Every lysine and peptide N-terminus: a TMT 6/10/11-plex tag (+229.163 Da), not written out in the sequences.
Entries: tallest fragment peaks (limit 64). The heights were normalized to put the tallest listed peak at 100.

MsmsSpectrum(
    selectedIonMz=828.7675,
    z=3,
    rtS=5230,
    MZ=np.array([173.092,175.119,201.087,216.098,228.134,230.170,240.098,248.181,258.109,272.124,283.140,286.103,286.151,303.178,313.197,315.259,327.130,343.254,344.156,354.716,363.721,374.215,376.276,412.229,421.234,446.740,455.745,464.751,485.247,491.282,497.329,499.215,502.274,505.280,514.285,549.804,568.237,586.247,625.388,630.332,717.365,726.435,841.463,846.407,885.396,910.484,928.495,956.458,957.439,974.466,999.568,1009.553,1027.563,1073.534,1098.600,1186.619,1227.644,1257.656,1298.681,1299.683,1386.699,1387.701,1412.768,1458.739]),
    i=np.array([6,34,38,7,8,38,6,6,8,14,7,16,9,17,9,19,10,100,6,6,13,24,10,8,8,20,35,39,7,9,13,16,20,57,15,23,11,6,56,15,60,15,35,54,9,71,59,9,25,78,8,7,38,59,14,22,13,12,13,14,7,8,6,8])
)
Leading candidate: IPGQTDSVAEALVQESQQAQR
P(correct): 99%
Modified residues: only the fixed ones; Calculated monoisotopic mass: 2483.2819 Da; Precursor error: -0.5 ppm; Cleavages seen: 19 of 20; Source protein: GH07340p (Dmel\CG7556, Q9VWL4); Taxon: Drosophila melanogaster; Precursor neutral mass: 2483.281 Da; Residues whose order the peaks leave open: P2-G3
Ion assignments:
173.092,int. AE-CO
175.119,y_1
201.087,int. AE
216.098,int. SQ
228.134,int. VQ
230.170,whole tag
240.098,int. QE-H2O
258.109,int. QE
272.124,int. AEA
283.140,int. PGQ
286.151,y_2-NH3
303.178,y_2
315.259,a_1
343.254,b_1
344.156,int. SQQ
374.215,y_3
485.247,y_4-NH3
497.329,b_3
499.215,int. PGQTD
502.274,y_4
586.247,int. PGQTDS
625.388,b_4
630.332,y_5
717.365,y_6
726.435,b_5
841.463,b_6
846.407,y_7
910.484,b_7-H2O
928.495,b_7
956.458,y_8-H2O
957.439,y_8-NH3
974.466,y_8
999.568,a_8
1009.553,b_8-H2O
1027.563,b_8
1073.534,y_9
1098.600,b_9
1186.619,y_10
1227.644,b_10
1257.656,y_11
1298.681,b_11
1299.683,b_11 13C
1386.699,y_12
1387.701,y_12 13C

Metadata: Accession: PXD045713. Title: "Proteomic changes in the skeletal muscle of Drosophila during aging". Taxon: Drosophila melanogaster. The enzyme used for digestion was trypsin. The fragmentation method was HCD, and the measurements were made on Orbitrap Fusion.